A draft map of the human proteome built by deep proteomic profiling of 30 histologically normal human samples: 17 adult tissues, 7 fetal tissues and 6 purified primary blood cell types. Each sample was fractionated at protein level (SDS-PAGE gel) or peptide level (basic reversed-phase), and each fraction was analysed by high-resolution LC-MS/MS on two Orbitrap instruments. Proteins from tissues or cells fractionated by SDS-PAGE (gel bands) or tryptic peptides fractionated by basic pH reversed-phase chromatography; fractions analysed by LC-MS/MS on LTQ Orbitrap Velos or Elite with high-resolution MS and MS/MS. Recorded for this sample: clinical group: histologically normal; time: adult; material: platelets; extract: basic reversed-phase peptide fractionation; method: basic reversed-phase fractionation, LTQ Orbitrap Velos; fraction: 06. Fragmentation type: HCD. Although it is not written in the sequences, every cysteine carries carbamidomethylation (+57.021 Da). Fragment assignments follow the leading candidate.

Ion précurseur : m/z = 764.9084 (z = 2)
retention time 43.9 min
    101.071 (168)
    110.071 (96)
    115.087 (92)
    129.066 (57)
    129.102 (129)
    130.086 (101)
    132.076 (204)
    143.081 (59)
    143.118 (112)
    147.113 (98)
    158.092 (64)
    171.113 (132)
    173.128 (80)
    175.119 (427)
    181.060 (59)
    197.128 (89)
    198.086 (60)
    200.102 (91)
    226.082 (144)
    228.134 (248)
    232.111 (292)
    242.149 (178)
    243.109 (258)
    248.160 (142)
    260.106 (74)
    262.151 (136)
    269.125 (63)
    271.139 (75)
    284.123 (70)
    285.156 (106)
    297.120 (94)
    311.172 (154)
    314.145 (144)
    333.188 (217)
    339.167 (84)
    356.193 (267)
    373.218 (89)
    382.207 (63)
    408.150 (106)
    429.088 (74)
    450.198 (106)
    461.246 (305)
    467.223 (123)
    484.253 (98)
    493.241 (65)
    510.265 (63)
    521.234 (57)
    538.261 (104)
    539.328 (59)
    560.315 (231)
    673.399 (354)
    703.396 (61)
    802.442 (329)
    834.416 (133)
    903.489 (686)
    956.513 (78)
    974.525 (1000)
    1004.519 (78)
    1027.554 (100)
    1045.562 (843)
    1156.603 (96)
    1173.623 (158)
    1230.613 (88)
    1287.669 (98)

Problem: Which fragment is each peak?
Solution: y1 at 175.119, y2 at 262.151, y3 at 333.188, y4 at 461.246, y5 at 560.315, y6 at 673.399, y7 at 802.442, y8 at 903.489, y9 at 974.525, y10 at 1045.562, y11 at 1173.623, y12 at 1287.669, b2 at 129.066, b3 at 242.149, b4 at 356.193, b5 at 484.253, y1-NH3 at 158.092, y9-H2O at 956.513, y10-H2O at 1027.554, y11-NH3 at 1156.603, b4-NH3 at 339.167, b5-NH3 at 467.223, b6-NH3 at 538.261, a2 at 101.071, int AA-CO at 115.087, int AA at 143.081, int GL-CO at 143.118, int GL at 171.113, int QA at 200.102, int LN at 228.134, int NQ at 243.109, int QAA at 271.139, int GLN at 285.156, int NQA at 314.145

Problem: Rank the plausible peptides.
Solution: AGLNQAATELVQASR, high, 99%

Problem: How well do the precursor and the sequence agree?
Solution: Taking 764.9075 as the calculated m/z, the error equals +1.1 ppm.